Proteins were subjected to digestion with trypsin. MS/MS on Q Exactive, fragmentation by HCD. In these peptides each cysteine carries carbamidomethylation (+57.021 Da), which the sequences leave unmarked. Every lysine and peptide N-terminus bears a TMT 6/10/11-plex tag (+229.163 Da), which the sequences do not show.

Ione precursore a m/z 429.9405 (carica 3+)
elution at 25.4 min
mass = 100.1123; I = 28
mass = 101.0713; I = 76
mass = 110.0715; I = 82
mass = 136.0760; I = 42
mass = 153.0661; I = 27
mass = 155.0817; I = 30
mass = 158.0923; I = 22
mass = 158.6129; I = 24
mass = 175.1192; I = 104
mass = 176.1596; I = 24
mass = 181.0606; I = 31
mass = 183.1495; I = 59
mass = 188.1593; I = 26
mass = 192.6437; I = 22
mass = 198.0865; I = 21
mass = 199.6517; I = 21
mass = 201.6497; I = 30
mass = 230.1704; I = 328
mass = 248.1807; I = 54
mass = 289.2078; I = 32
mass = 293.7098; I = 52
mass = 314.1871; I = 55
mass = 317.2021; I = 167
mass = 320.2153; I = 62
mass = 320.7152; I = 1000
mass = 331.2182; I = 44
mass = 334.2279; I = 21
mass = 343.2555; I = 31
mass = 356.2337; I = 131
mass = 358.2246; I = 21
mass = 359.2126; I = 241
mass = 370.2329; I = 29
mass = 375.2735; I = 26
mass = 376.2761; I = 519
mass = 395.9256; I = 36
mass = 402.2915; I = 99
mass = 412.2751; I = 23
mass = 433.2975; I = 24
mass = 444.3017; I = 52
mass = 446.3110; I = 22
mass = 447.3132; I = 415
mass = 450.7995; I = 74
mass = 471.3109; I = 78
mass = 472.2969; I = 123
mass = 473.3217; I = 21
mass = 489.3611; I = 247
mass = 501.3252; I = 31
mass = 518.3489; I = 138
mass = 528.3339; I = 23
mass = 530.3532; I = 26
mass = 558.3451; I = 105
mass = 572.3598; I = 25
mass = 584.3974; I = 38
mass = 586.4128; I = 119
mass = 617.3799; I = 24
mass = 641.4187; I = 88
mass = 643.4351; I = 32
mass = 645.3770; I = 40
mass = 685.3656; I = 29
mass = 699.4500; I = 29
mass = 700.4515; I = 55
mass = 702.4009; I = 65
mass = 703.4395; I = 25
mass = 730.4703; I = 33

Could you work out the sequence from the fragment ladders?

Charge 3+ and m/z 429.9405 put the neutral mass of the precursor at 1286.800 Da.

y fragments, read from the C-terminus, starting with one water and one proton (19.018):
y1 376.2761: +357.2583 = K(+229.16)
y2 489.3611: +113.0850 = L/I
y3 586.4128: +97.0517 = P
y4 643.4351: +57.0223 = G
y5 730.4703: +87.0352 = S
From the last y ion to the whole peptide (MH+): 557.34 = an unread stretch

b ladder, read from the N-terminal end, beginning with a proton (1.007):
b1 317.2021: +316.1948 = S with the terminal +229.16
b3 558.3451: +241.1430 = a gap that may be L/I + Q (this step gives no order)
b4 645.3770: +87.0319 = S
b5 702.4009: +57.0239 = G
Step from the last b ion to MH+ less water: 567.40 = an unread stretch

Result: S[241.1430]SGPLK, incomplete where a mass is shown. I and L are not distinguished.

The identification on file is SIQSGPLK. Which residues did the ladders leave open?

IQ accounts for the 241.1430 gap (calc. 241.143).
Total: 1286.796 Da calculated, 1286.800 Da from the precursor.

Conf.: confident
Assigned peaks:
376.2761 y1
230.1704 cleaved tag
489.3611 y2
317.2021 b1
586.4128 y3
558.3451 b3
402.2915 a2
101.0713 imm. Q
702.4009 b5
293.7098 y3^2
645.3770 b4
730.4703 y5
289.2078 a1
643.4351 y4
685.3656 b5-NH3
530.3532 a3
617.3799 a4
412.2751 b2-H2O